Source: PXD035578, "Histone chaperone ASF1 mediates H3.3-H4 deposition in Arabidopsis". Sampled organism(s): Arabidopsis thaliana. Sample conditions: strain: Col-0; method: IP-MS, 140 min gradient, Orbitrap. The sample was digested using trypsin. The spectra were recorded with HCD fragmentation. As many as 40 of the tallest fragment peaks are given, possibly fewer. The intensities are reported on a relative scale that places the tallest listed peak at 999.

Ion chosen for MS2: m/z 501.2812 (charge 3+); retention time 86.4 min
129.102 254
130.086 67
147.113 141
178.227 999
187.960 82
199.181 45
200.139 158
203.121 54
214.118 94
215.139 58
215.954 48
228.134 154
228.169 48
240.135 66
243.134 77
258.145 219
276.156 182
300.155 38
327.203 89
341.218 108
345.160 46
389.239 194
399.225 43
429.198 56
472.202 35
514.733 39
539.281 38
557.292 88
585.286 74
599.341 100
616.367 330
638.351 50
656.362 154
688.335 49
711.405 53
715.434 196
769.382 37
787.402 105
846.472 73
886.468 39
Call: VKLEGEMVNLLEK
Estimated probability: 99%
Modifications: none
Formula: C66H116N16O21S
Calculated monoisotopic mass: 1500.8222 Da
Error: -0.3 ppm
Matched intensity: 64%
Cleavages seen: 7 of 12
Neutral mass: 1500.822 Da
Residues the ladder does not order: V1-K2, L3-E6, N9-L10
Interpreted peaks: 129.102 = y1-H2O; 130.086 = y1-NH3; 147.113 = y1; 200.139 = int(NL-CO); 214.118 = int(VN); 215.139 = int(LE-CO); 228.134 = int(NL); 228.169 = b2; 243.134 = int(LE); 258.145 = y2-H2O; 276.156 = y2; 300.155 = int(LEG); 327.203 = int(VNL); 341.218 = int(NLL); 345.160 = int(MVN); 389.239 = y3; 429.198 = int(LEGE); 599.341 = y5-NH3; 616.367 = y5; 638.351 = b6-H2O; 656.362 = b6; 715.434 = y6; 769.382 = b7-H2O; 787.402 = b7; 846.472 = y7; 886.468 = b8